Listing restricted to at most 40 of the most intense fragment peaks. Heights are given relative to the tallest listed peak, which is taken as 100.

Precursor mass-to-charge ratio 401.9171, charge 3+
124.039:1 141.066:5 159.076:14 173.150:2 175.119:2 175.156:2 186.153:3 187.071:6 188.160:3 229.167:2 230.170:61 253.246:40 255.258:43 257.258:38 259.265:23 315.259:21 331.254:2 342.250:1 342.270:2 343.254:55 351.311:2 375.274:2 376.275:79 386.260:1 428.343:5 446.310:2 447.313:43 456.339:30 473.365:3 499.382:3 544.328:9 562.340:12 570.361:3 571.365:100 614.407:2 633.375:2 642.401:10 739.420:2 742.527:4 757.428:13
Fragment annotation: 376.275 y1 +K[TMT6plex], 447.313 y2 +A, 562.340 y3 +D, 633.375 y4 +A, 343.254 b1 +[TMT6plex]-L, 456.339 b2 +L, 571.365 b3 +D, 642.401 b4 +A, 757.428 b5 +D, 544.328 y3-H2O, 739.420 b5-H2O, 315.259 a1, 428.343 a2, 614.407 a4, 159.076 int DA-CO, 187.071 int DA, 230.170 whole tag
Proposed sequence: [TMT6plex]-LLDADAK[TMT6plex] (fairly confident)
Chemical formula: C48[13C]8H96N10[15N]2O16 | Calculated monoisotopic mass: 1202.7276 Da | Precursor error: +1.5 ppm | Intensity explained: 71% | Backbone bonds with an ion: 6 of 6 | Observed mass: 1202.729 Da

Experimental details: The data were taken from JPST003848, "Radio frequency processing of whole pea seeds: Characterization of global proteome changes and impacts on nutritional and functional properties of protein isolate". Organism(s): Lathyrus oleraceus subsp. oleraceus. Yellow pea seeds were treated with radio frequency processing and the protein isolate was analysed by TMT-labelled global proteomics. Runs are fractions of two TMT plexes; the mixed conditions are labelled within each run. Sample details: material: seed protein isolate. The enzyme used for digestion was trypsin. Spectra were acquired on Q Exactive.